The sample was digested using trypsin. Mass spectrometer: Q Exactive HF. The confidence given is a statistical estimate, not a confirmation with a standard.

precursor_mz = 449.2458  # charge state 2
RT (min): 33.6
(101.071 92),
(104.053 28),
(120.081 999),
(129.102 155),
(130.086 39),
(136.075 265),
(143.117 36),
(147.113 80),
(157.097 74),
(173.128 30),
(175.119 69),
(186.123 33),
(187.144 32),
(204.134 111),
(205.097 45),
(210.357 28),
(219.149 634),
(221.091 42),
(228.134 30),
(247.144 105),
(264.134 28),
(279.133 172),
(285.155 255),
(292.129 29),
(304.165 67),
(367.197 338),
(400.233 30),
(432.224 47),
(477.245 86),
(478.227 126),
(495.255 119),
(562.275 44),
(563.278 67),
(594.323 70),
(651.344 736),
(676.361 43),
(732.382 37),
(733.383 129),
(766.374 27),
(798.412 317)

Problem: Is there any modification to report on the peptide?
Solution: No reportable modification.

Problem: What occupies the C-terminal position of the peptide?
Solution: Lysine, written K.

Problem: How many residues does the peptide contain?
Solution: 8 amino acid residues.

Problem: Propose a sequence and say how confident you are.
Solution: VFGVQYGK
Confidence: 99%
Other candidates: none found

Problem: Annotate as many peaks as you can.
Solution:
101.071: Q immonium
120.081: F immonium
129.102: y1-H2O
130.086: y1-NH3
136.075: Y immonium
147.113: y1
157.097: internal-GV
186.123: y2-H2O
204.134: y2
205.097: internal-FG
219.149: a2
221.091: internal-YG
228.134: internal-VQ
247.144: b2
264.134: internal-QY-CO
285.155: internal-GVQ
292.129: internal-QY
304.165: b3
367.197: y3
432.224: internal-FGVQ
477.245: y4-H2O
478.227: y4-NH3
495.255: y4
594.323: y5
651.344: y6
798.412: y7

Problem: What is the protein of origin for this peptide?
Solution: Uncharacterized protein LOC116308716 (LOC116308716, A0A6P8JFB5, Actinia tenebrosa), residues 74 to 81.

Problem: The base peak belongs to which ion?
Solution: The signal at m/z 120.081 is annotated F immonium: the immonium ion of phenylalanine.

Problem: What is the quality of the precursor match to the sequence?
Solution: The deviation from the calculated m/z of 449.2451 is +1.6 ppm.

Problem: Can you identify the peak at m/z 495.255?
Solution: The m/z 495.255 peak is y4, meaning the last 4 residues (QYGK), charge 1+.